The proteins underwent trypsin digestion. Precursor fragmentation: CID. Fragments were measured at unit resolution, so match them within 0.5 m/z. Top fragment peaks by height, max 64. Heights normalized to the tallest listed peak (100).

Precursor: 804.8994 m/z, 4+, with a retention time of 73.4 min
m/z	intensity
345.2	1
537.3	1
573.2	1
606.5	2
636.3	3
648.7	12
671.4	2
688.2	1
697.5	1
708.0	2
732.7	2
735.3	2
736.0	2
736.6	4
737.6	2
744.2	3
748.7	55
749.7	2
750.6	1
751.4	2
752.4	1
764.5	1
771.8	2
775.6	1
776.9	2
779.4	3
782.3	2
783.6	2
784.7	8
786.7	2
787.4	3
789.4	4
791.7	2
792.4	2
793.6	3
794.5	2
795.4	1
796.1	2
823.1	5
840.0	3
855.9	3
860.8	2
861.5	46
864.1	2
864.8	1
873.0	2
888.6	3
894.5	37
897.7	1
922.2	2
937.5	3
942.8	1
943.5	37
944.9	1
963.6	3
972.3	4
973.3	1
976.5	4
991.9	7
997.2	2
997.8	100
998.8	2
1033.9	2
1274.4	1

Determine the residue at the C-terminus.
Arginine [R].

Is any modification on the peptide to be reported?
Yes. Modification(s): oxidation on M8 and oxidation on M10.

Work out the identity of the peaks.
736.6 y6+; 963.6 y8+; 972.3 y16++; 648.7 y16+++; 784.7 y19+++; 861.5 y21+++; 894.5 y22+++; 943.5 y23+++; 997.8 y24+++; 636.3 b5+; 922.2 b15++; 737.6 y6+ iso1

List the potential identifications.
LIYFVDDM[+15.9949]NM[+15.9949]PEVDKYFTVQPHTLIR, 99%

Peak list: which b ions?
b5 and b15.

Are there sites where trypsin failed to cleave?
1, on the C-terminal side of K15.

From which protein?
Dynein beta chain, ciliary (CGI_10005381, K1PAG1), residues 2516 to 2541 (shared; other genes: 1).